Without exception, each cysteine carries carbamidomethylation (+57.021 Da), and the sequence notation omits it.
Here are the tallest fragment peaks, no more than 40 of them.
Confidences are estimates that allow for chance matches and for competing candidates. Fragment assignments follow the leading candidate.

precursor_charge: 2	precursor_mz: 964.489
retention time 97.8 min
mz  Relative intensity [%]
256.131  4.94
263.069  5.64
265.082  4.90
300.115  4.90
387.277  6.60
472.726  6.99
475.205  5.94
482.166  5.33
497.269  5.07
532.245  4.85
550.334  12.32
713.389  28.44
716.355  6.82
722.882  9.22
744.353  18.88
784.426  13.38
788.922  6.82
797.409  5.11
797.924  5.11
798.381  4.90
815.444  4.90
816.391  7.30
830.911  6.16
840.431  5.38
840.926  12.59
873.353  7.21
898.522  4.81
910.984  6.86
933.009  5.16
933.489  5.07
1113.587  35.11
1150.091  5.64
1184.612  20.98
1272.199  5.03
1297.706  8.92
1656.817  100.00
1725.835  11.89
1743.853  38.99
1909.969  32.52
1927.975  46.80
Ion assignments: 263.07 = internal DM[Oxidation]; 300.12 = internal SPD; 387.28 = y3+; 550.33 = y4+; 713.39 = y5+; 716.36 = a7+; 722.88 = y12++; 744.35 = b7+; 784.43 = y6+; 1113.59 = y9+; 1184.61 = y10+; 1297.71 = y11+; 1656.82 = y14+; 1725.84 = y15-H2O+; 1743.85 = y15+; 1927.98 = precursor+
Top hit: ALSPDM[Oxidation]LATDLAYYLVR - near certain
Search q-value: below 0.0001 | Protein's organism: Bos taurus | Measured neutral mass: 1926.963 Da | Order not shown by the fragments: A1-L2, P4-D5, T9-L11, L15-R17

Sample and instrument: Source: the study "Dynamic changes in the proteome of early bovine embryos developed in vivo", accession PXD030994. This one is from Bos taurus. The sample: strain: Holstein (donor dams); material: pooled embryos; setting: developed in vivo; time: blastocyst. Protein digestion was performed with trypsin. MS instrument: timsTOF Pro.